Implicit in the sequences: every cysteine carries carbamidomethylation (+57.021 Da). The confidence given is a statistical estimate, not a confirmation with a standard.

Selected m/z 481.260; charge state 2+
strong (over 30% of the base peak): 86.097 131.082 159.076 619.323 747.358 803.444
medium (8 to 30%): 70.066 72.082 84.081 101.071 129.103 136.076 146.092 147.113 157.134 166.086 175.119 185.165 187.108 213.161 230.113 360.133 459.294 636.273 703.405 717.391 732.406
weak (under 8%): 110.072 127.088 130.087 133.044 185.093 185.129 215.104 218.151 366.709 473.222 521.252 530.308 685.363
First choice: SAAICAQLK [very high]
Modifications: only the fixed ones | Molecular formula: C40H72N12O13S | Theoretical neutral mass: 960.5063 Da | Matched intensity: 64% | Cleavages seen: 5 of 8 | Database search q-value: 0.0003 | Measured neutral mass: 960.505 Da | Stretches of unproven order: S1-A2, A6-L8
Labelled peaks: 147.11 -> y1 | 459.29 -> y4 | 619.32 -> y5 | 732.41 -> y6 | 366.71 -> y6 2+ | 803.44 -> y7 | 159.08 -> b2 | 230.11 -> b3 | 129.10 -> y1-H2O | 130.09 -> y1-NH3 | 131.08 -> a2 | 157.13 -> int. AI-CO | 185.13 -> int. AI | 360.13 -> int. CAQ | 84.08 -> immonium K-NH3 | 86.10 -> immonium L/I | 101.07 -> immonium Q | 133.04 -> immonium C(cam)

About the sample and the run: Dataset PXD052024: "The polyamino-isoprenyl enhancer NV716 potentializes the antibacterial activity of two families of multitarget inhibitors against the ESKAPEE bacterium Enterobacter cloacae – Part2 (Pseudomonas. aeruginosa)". Species sampled: Pseudomonas aeruginosa BWHPSA046. Target proteins of the cyclophostin/cyclipostin analog inhibitor probe CyC32yne were captured from a total lysate of Pseudomonas aeruginosa PAO1 by click-chemistry activity-based protein profiling. Probe-treated lysate was compared with a DMSO control lysate by label-free proteomics. Proteolysis: trypsin. Acquisition was done on Q Exactive Plus. Multiply charged fragments may be listed at their singly charged m/z, since the data were charge-deconvoluted.